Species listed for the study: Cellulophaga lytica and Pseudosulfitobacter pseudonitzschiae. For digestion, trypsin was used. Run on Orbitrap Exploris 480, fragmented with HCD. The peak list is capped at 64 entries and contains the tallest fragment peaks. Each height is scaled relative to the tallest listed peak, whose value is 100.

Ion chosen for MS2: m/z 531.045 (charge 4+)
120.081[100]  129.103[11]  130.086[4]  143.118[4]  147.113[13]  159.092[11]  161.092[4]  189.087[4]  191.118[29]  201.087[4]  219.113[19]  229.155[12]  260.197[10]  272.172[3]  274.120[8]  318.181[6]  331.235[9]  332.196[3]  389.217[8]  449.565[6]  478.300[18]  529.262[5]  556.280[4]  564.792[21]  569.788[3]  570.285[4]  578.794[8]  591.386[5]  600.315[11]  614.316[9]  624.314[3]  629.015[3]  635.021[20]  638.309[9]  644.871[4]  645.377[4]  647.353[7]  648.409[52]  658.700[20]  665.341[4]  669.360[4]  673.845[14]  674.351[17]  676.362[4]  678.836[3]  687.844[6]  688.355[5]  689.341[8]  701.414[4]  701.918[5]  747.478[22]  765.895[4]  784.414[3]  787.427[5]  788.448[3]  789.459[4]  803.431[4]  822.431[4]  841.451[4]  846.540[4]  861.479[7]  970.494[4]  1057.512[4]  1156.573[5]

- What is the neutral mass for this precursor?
  The neutral mass is 2120.151 Da, from (m/z − 1.00728) × 4.

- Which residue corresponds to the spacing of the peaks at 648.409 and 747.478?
  The gap is 99.069, which matches valine (V), residue mass 99.068.

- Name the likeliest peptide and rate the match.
  FAWERPSKGSEVVGLFALK (99%)

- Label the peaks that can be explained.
  immonium F at 120.081; y(1)-H2O at 129.103; y(1)-NH3 at 130.086; y(1) at 147.113; immonium W at 159.092; a(2) at 191.118; b(2) at 219.113; y(2) at 260.197; int GLF at 318.181; y(3) at 331.235; int LFA at 332.196; int GLFA at 389.217; y(4) at 478.300; y(5) at 591.386; y(17)+++ at 635.021; b(11)++ at 638.309; y(6) at 648.409; y(18)+++ at 658.700; b(12)-H2O++ at 678.836; b(12)++ at 687.844; y(7) at 747.478; b(14)++ at 765.895; b(15)++ at 822.431; y(8) at 846.540

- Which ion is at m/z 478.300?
  Peak m/z 478.300 -> y(4): the last 4 residues (FALK), charge 1+.

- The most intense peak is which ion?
  The peak at m/z 120.081 is assigned to immonium F, which represents the immonium ion of phenylalanine.

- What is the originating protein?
  Multifunctional fusion protein (secD, F0RGC4, Cellulophaga lytica), residues 356 to 374.